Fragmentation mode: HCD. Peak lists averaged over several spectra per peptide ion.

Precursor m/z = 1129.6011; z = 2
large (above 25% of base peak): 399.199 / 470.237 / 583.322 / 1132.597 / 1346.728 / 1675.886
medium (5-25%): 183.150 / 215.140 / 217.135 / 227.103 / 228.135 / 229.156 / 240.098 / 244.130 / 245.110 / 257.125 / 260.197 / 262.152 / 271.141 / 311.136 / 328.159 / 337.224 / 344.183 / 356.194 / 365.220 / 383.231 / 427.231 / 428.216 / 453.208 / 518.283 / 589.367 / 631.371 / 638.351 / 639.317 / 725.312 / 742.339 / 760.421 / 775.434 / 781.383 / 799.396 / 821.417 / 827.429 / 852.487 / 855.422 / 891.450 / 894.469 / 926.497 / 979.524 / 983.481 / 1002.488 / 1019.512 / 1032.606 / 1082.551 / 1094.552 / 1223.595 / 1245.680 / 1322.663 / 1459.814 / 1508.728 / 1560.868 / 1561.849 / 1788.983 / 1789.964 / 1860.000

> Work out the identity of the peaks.
260.197 -> y2 +LK, 518.283 -> y4 +EE, 631.371 -> y5 +I, 891.450 -> y7 +ME, 1019.512 -> y8 +Q, 1132.597 -> y9 +L, 1245.680 -> y10 +L, 1346.728 -> y11 +T, 1459.814 -> y12 +I, 1560.868 -> y13 +T, 1675.886 -> y14 +D, 1788.983 -> y15 +I, 1860.000 -> y16 +A, 271.141 -> b2 +[Carbamyl]-VQ, 399.199 -> b3 +Q, 470.237 -> b4 +A, 583.322 -> b5 +I, 799.396 -> b7 +DT, 1002.488 -> y8-NH3, 453.208 -> b4-NH3, 781.383 -> b7-H2O, 894.469 -> b8-H2O, 215.140 -> internal-TI, 257.125 -> internal-QQ, 328.159 -> internal-QQA, 428.216 -> internal-QAID, 1561.849 -> y13 13C, 1789.964 -> y15 13C

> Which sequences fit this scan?
1) [Carbamyl]-VQQAIDTITLLQMEIEELK (firm, 99%)

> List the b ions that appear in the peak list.
b2, b3, b4, b5 and b7.

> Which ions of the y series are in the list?
y2, y4, y5, y7, y8, y9, y10, y11, y12, y13, y14, y15 and y16.